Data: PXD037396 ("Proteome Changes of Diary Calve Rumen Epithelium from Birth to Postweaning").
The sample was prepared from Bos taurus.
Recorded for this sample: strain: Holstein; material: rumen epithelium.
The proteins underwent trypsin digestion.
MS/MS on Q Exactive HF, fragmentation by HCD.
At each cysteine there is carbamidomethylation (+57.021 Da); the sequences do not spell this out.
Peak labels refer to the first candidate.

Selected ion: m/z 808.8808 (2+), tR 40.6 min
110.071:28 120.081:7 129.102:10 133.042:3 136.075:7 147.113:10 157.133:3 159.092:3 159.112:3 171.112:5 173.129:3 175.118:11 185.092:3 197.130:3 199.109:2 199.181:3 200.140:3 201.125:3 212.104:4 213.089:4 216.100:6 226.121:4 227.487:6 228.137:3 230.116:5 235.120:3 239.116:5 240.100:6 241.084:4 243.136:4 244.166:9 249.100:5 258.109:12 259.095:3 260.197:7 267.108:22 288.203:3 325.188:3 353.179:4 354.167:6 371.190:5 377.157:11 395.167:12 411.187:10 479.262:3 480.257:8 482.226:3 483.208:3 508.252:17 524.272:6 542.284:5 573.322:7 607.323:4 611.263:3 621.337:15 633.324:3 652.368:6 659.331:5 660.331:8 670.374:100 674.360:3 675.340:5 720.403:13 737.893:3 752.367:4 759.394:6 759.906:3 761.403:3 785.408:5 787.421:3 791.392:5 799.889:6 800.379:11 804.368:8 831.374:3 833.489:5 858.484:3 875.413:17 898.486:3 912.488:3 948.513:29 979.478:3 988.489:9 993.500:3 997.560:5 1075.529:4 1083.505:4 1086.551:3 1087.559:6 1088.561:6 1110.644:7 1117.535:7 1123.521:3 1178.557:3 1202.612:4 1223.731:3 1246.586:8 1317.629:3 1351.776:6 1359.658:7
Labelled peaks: y1 +R (175.118) | y2 +L (288.203) | y5 +EEE (675.340) | y6 +E (804.368) | y7 +A (875.413) | y8 +L (988.489) | y9 +E (1117.535) | y10 +E (1246.586) | y11 +L (1359.658) | b2 +QE (258.109) | b3 +L (371.190) | b2-H2O (240.100) | b2-NH3 (241.084) | b3-H2O (353.179) | b3-NH3 (354.167) | b4-H2O (482.226) | b4-NH3 (483.208) | b5-H2O (611.263) | a2 (230.116) | prec-H2O^2 (799.889) | prec-NH3^2 (800.379)
Rank 1: QELEELAEEEELR
ID confidence: 99%
Lower-ranked matches: n/a
Modified residues: none; Formula: C67H109N17O29; Monoisotopic mass: 1615.7577 Da; Explained intensity: 21%; Cleavages seen: 9 of 12; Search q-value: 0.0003; Protein match: Trichohyalin (TCHH, A0A3Q1LZM5); Protein's organism: Bos taurus; Precursor neutral mass: 1615.747 Da; Residues whose order the peaks leave open: Q1-E2
Probable second peptide in the scan: HEQILVLDPPTDLK (2+, m/z 809.45): y1 (147.113) | y2 (260.197) | b2 (267.108) | b3 (395.167) | b4 (508.252) | y5 (573.322) | b5 (621.337) | y6 (670.374) | b6 (720.403) | y7 (785.408) | b7 (833.489) | y8 (898.486) | b8 (948.513) | y9 (997.560) | y10 (1110.644) | y11 (1223.731) | y12 (1351.776)